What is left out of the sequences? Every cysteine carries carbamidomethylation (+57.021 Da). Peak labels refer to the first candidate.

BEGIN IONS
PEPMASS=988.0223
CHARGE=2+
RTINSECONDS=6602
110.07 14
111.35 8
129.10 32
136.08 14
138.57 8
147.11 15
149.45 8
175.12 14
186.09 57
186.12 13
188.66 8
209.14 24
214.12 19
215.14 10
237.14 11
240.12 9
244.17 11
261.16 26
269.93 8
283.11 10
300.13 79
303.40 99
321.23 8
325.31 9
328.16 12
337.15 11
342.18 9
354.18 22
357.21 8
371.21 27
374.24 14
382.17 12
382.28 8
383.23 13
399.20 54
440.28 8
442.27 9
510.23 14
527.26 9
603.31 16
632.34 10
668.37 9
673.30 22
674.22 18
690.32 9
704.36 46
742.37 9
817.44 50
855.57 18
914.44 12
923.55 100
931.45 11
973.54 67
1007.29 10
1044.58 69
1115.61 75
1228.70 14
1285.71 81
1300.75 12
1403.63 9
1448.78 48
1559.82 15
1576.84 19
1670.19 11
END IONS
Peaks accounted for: 129.10 (y1-H2O), 136.08 (Imm-Y), 147.11 (y1), 186.09 (b2), 186.12 (internal NV-CO), 214.12 (internal NV), 215.14 (internal IT), 261.16 (y2), 283.11 (b3-NH3), 300.13 (b3), 328.16 (internal NNV), 342.18 (internal NVQ), 357.21 (y3-NH3), 371.21 (a4), 374.24 (y3), 382.17 (b4-NH3), 399.20 (b4), 510.23 (b5-NH3), 527.26 (b5), 603.31 (y5), 673.30 (b6-NH3), 690.32 (b6), 704.36 (y6), 817.44 (y7), 914.44 (b9-NH3), 973.54 (y9), 1044.58 (y10), 1115.61 (y11), 1228.70 (y12), 1285.71 (y13), 1448.78 (y14), 1559.82 (y15-NH3), 1576.84 (y15)
Candidate sequences:
- ANNVQYGLAAGVITNDINK | 99%
Theoretical neutral mass: 1974.0171 Da
Matched intensity: 65%
Bonds covered: 15 of 18
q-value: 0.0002

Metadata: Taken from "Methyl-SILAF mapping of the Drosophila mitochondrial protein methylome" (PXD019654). Source organism: Drosophila melanogaster. Protease: trypsin. Frag. method: HCD.